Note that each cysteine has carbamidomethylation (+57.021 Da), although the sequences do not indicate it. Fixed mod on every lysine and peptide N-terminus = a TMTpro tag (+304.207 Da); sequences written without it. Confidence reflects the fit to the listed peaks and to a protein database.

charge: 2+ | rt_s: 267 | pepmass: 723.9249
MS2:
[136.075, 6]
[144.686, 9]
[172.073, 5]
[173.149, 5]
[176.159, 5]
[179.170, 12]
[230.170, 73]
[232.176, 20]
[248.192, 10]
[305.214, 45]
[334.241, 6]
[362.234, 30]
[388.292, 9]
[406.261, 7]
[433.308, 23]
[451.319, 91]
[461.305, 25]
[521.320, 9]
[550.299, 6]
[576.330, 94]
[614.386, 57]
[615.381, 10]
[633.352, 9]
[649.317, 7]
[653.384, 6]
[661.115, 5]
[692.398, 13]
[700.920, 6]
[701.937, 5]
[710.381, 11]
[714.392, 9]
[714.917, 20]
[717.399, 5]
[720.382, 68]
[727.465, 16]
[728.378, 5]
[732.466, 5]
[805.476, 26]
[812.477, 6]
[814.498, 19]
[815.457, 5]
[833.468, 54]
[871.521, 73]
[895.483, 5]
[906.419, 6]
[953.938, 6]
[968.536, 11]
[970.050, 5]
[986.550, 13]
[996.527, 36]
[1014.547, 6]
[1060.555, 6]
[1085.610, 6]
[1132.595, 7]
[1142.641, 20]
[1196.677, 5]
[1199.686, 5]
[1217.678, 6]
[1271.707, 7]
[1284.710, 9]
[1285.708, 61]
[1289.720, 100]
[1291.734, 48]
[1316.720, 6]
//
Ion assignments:
576.330 b3
451.319 y1
871.521 y5
720.382 b5
614.386 y2
833.468 b6
305.214 cleaved tag
996.527 b7
362.234 b1
805.476 a6
461.305 b2
433.308 a2
714.917 parent-H2O 2+
814.498 y4
727.465 y3
986.550 y6
968.536 y6-H2O
633.352 b4
136.075 Y immonium
1085.610 y7
334.241 a1
815.457 b6-H2O
What it could be:
#1 GVDGSLYK | 99%
Modifications: only the fixed ones; Formula: C53[13C]14H109N11[15N]4O19; Calculated monoisotopic mass: 1445.8375 Da; Error: -1.6 ppm; Species: Homo sapiens; Observed mass: 1445.835 Da; Residues whose order the peaks leave open: none

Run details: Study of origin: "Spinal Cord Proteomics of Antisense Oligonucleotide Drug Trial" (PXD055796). The sample was obtained from Homo sapiens. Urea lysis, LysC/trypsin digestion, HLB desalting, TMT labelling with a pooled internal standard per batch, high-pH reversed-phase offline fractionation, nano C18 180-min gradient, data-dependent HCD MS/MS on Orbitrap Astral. Sample details: run type: fraction series; material: spinal cord tissue; extract: high-pH reversed-phase peptide fraction; fraction: 87. Enzyme used for proteolysis: trypsin. Spectra were recorded on Orbitrap Astral using HCD fragmentation.